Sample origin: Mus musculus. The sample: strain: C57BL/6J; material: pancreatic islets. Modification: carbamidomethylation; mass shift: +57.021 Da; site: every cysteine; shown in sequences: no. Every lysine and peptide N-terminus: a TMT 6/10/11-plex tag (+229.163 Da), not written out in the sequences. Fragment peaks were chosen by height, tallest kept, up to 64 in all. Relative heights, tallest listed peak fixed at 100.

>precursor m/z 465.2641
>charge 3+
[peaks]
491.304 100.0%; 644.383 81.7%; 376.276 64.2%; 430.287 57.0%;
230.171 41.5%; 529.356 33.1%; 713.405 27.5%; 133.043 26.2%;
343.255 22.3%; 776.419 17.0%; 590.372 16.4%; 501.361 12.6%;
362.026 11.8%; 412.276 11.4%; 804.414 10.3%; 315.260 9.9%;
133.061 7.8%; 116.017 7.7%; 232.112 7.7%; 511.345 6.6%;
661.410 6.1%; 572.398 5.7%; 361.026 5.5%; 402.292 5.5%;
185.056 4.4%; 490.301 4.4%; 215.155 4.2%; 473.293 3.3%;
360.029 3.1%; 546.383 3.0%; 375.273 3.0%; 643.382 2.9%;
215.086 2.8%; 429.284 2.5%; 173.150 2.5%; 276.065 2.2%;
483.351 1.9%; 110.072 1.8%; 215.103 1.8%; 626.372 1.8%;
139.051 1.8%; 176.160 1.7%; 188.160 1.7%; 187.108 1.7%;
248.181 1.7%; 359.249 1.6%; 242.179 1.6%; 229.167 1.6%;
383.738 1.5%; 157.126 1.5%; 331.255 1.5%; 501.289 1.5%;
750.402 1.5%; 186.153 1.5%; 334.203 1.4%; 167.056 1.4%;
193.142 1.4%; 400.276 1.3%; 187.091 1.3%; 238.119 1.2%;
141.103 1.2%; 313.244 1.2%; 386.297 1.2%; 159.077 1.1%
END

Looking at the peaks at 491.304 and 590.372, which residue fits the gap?
Spacing 99.068 -> valine (V), residue mass 99.068.

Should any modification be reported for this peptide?
Yes, the following: deamidation on N7.

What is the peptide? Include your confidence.
LSVDCVN[Deamidated]K, probability 99%

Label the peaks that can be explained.
  133.043 imm(C(cam))
  187.108 internal SV
  215.103 internal VD
  230.171 intact tag
  276.065 internal DC
  315.260 a1
  343.255 b1
  359.249 y1-NH3
  376.276 y1
  402.292 a2
  412.276 b2-H2O
  430.287 b2
  473.293 y2-H2O
  491.304 y2
  501.361 a3
  511.345 b3-H2O
  529.356 b3
  590.372 y3
  626.372 b4-H2O
  644.383 b4
  750.402 y4
  776.419 a5
  804.414 b5

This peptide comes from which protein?
Synaptoporin (Synpr, Q8BGN8), residues 27 to 34.

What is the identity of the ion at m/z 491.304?
m/z 491.304 is due to y2, that is, the last 2 residues (NK), charge 1+.

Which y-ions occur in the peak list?
y1, y2, y3 and y4.

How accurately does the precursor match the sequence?
The calculated m/z equals 465.2636; accordingly, the error equals +1.2 ppm.